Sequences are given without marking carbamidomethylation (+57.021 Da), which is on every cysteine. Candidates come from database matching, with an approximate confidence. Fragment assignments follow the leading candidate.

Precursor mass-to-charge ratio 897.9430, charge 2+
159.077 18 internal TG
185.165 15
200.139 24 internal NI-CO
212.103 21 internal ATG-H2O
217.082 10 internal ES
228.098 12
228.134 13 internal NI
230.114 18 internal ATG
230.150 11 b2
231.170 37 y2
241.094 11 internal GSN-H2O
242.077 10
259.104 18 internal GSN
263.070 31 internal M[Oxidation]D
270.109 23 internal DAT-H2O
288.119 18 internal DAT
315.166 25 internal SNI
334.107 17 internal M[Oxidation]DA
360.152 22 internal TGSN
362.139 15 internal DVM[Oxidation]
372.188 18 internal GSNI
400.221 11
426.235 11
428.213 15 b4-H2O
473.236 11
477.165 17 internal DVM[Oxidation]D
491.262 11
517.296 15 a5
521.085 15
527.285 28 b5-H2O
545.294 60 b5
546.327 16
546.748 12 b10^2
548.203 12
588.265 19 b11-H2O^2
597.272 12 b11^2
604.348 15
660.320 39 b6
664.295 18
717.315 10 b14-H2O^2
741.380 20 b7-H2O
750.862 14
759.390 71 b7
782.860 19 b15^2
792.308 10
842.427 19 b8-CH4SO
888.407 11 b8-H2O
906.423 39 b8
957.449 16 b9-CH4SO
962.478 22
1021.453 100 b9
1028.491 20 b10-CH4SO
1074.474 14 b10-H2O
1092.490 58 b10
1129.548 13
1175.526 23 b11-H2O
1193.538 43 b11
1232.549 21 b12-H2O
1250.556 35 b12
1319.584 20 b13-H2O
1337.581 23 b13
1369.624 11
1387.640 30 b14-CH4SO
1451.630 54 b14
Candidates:
#1 KTESVDVM[Oxidation]DATGSNIVL [99%]
Formula: C74H127N19O30S | Precursor mass error: -0.1 ppm | Bonds covered: 12 of 16 | Source protein: NADH-ubiquinone oxidoreductase 75 kDa subunit, mitochondrial (nuo-5, Q9N4Y8) | Location: 250-266 | Observed mass: 1793.871 Da | Residues the ladder does not order: K1-T2, E3-V5, V16-L17

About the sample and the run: Sample organism: Caenorhabditis elegans. Experimental condition: strain: syp-4::ha(ie29); gfp::cosa-1(meIs8); genotype: HA-tagged SYP-4, GFP-tagged COSA-1; material: meiotic nuclei from germline; time: young adult (48 hours after L1); medium: peptone-enriched nematode growth medium with E. coli OP50; treatment: bait: anti-HA antibody (SYP-4::HA); extract: anti-HA immunoprecipitation, in-gel digestion. The protease used was chymotrypsin.